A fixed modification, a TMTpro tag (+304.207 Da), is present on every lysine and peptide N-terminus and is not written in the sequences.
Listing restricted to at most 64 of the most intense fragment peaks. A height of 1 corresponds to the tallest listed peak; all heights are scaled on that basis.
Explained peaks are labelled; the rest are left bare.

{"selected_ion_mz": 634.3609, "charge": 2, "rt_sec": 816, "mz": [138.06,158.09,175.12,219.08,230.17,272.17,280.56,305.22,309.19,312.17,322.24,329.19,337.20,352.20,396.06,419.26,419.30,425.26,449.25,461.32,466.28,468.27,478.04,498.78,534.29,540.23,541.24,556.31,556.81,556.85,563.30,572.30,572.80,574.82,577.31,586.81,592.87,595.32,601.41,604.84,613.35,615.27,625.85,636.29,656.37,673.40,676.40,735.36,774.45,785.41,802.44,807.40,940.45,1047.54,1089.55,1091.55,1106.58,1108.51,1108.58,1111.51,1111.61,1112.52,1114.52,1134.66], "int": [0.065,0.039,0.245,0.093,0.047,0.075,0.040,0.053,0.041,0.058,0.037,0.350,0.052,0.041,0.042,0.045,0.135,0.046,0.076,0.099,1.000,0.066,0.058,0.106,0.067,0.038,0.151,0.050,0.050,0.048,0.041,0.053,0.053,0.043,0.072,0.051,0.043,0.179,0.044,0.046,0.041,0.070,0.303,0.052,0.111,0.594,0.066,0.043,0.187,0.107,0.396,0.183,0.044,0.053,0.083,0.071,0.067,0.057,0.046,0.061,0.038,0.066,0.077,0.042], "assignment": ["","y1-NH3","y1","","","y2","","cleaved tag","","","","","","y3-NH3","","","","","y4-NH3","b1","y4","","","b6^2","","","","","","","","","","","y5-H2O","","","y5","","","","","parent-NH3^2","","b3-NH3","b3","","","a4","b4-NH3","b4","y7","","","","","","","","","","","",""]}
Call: RPDEPPPR (95%)
Modifications: only the fixed ones
Precursor mass error: +5.3 ppm
Matched intensity: 57%
Bond coverage: 5 of 7
Source protein: Delphilin (Grid2ip, Q0QWG9)
Residues: 243-250
Organism: Mus musculus

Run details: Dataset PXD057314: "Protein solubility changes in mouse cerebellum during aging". Source organism: Mus musculus. The study examines how protein solubility in mouse cerebellum changes with age, profiling soluble and insoluble (insolubilome) tissue fractions. Samples were pooled in one 18-plex TMT set, and each run is one basic pH reverse phase fraction of that pooled mix. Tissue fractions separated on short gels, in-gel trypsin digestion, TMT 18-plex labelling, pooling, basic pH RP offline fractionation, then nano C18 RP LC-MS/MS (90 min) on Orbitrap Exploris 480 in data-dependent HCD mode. Recorded for this sample: run type: fraction series; material: cerebellum; fraction: 30. Digestion of the proteins employed trypsin. The spectra come from Orbitrap Exploris 480, and fragmentation was by HCD.